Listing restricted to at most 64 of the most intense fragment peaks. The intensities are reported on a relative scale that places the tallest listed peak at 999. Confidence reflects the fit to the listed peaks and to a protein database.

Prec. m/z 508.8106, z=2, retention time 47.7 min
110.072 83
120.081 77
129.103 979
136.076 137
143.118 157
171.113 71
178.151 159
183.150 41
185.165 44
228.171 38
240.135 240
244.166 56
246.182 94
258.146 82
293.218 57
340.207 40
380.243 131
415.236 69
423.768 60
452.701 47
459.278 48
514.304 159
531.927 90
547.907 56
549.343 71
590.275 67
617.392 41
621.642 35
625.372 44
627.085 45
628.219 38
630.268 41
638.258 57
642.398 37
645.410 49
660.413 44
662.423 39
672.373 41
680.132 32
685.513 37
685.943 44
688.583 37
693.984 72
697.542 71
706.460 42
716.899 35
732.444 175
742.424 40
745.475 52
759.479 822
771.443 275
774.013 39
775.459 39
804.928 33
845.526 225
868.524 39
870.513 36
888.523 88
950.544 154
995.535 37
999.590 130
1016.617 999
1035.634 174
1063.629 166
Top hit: KEPLGFVKV
ID confidence: near certain
Chemical formula: C49H81N11O12
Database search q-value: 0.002
Taxon: Homo sapiens
Neutral mass: 1015.607 Da
Residues whose order the peaks leave open: G5-F6, K8-V9
What each peak is:
110.072 83 n/a
120.081 77 immonium F
129.103 979 n/a
136.076 137 n/a
143.118 157 n/a
171.113 71 n/a
178.151 159 n/a
183.150 41 n/a
185.165 44 n/a
228.171 38 y2-H2O
240.135 240 b2-H2O
244.166 56 n/a
246.182 94 y2
258.146 82 b2
293.218 57 n/a
340.207 40 n/a
380.243 131 y7 2+
415.236 69 internal PLGF
423.768 60 n/a
452.701 47 n/a
459.278 48 n/a
514.304 159 internal PLGFV
531.927 90 n/a
547.907 56 n/a
549.343 71 y5
590.275 67 n/a
617.392 41 n/a
621.642 35 n/a
625.372 44 n/a
627.085 45 n/a
628.219 38 n/a
630.268 41 n/a
638.258 57 n/a
642.398 37 internal PLGFVK
645.410 49 n/a
660.413 44 n/a
662.423 39 y6
672.373 41 b6
680.132 32 n/a
685.513 37 n/a
685.943 44 n/a
688.583 37 n/a
693.984 72 n/a
697.542 71 n/a
706.460 42 n/a
716.899 35 n/a
732.444 175 n/a
742.424 40 n/a
745.475 52 n/a
759.479 822 y7
771.443 275 b7
774.013 39 n/a
775.459 39 n/a
804.928 33 n/a
845.526 225 n/a
868.524 39 n/a
870.513 36 y8-H2O
888.523 88 y8
950.544 154 n/a
995.535 37 n/a
999.590 130 n/a
1016.617 999 parent
1035.634 174 n/a
1063.629 166 n/a

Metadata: The sample derives from Homo sapiens. Sample conditions: strain: ECN90 beta-cell line; material: pancreatic beta cells; treatment: interferon-alpha; fraction: even HPLC fractions pool. Sample preparation did not include digestion with a protease. The instrument was Q Exactive HF.